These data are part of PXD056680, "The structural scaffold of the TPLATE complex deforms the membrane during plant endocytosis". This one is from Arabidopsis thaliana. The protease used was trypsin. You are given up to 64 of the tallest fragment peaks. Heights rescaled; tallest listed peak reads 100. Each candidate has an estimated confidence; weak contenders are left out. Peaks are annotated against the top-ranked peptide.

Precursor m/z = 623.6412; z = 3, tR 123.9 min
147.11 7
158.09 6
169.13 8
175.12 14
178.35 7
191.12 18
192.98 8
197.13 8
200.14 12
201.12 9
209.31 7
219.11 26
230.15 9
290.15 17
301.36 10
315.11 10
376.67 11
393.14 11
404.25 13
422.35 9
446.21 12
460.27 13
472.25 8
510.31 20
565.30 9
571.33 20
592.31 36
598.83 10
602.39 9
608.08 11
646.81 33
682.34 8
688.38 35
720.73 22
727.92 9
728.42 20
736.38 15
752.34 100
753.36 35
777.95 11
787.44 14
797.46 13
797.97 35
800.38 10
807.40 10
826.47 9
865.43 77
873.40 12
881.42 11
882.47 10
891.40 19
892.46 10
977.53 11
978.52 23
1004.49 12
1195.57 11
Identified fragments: y1+ at 147.11, y4+ at 404.25, y6+ at 592.31, y7+ at 752.34, y7++ at 376.67, y8+ at 865.43, y9+ at 978.52, y11+ at 1195.57, y12++ at 646.81, b2+ at 219.11, b3+ at 290.15, b9+ at 891.40, b10+ at 1004.49, b5-H2O+ at 472.25, b9-H2O+ at 873.40, a2+ at 191.12, int. LS at 201.12, int. PGC(cam) at 315.11
Candidates:
  FAALSSPGC(cam)IIC(cam)GMGSIK | very strong, 99%
Mods: carbamidomethylation on C9 and carbamidomethylation on C12; Formula: C80H133N21O24S3; Calculated monoisotopic mass: 1867.8994 Da; Mass error: +1.2 ppm; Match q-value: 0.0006; Neutral mass: 1867.902 Da